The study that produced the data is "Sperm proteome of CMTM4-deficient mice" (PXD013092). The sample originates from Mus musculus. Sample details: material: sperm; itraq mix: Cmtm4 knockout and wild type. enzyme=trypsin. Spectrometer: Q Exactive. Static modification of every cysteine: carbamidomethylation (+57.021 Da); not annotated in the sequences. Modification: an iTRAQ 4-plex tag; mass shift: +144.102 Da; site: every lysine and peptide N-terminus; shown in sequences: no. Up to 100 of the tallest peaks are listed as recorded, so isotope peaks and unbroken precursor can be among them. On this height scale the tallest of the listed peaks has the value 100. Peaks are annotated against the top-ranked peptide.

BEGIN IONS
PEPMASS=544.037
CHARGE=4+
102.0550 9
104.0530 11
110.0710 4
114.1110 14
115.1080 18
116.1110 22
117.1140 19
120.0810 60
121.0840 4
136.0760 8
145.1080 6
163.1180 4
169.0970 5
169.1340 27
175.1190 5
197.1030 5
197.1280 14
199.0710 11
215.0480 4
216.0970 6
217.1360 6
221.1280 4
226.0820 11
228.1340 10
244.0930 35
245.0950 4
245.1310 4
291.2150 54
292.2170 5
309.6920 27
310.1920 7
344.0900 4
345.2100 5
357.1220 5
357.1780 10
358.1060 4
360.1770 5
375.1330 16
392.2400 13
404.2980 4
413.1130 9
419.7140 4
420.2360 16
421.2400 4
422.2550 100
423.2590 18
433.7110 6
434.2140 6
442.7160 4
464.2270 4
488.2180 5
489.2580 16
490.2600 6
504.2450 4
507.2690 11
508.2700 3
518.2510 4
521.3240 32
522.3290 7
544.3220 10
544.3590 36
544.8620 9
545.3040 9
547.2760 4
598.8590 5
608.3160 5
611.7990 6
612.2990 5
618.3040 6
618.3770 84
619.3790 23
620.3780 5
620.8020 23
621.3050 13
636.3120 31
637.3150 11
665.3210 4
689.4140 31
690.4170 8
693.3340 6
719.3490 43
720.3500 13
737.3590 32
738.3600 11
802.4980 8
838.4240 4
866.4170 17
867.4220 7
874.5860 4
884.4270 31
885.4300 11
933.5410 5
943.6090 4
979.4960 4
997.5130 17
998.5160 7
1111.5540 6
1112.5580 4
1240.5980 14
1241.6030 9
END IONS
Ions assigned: 422.2550 is y2 | 618.3770 is y4 | 120.0810 is imm. F | 291.2150 is y1 | 719.3490 is b6-H2O | 244.0930 is int NE | 737.3590 is b6 | 521.3240 is y3 | 636.3120 is b5 | 689.4140 is y5 | 884.4270 is b7 | 169.1340 is int PV-CO | 309.6920 is y4^2 | 619.3790 is y4 13C | 116.1110 is tag reporter | 117.1140 is tag reporter | 423.2590 is y2 13C | 115.1080 is tag reporter | 866.4170 is b7-H2O | 997.5130 is b8 | 420.2360 is b3 | 489.2580 is b4-H2O | 375.1330 is int NEM | 197.1280 is int PV | 114.1110 is tag reporter | 1240.5980 is b10 | 720.3500 is b6-H2O 13C | 392.2400 is a3 | 507.2690 is b4 | 738.3600 is b6 13C | 885.4300 is b7 13C | 637.3150 is b5 13C | 226.0820 is int NE-H2O | 104.0530 is imm. M | 357.1780 is int LNE | 228.1340 is int LN | 1241.6030 is b10 13C | 102.0550 is imm. E | 802.4980 is y6 | 690.4170 is y5 13C | 998.5160 is b8 13C | 522.3290 is y3 13C | 310.1920 is y4^2 13C | 867.4220 is b7-H2O 13C | 1111.5540 is b9 | 145.1080 is cleaved tag | 490.2600 is b4-H2O 13C | 217.1360 is int MI-CO | 216.0970 is int NE-CO | 618.3040 is b5-H2O | 357.1220 is int NEM-H2O | 933.5410 is y7 | 608.3160 is a5 | 620.3780 is y4 13C2 | 169.0970 is int AP | 292.2170 is y1 13C | 345.2100 is y5^2 | 488.2180 is int LNEM | 421.2400 is b3 13C | 245.1310 is int MI | 1112.5580 is b9 13C | 979.4960 is y16^2 | 121.0840 is imm. F 13C | 245.0950 is int NE 13C | 504.2450 is int FLNE | 508.2700 is b4 13C
Candidate: AGFSETFLNEMIAPVMK
Probability: 99%
Competing matches: none
Chemical formula: C93[13C]6H157N21[15N]2O27S2 | Theoretical neutral mass: 2172.1203 Da | Explained intensity: 82% | Bonds covered: 15 of 16 | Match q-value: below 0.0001 | Order not shown by the fragments: G2-F3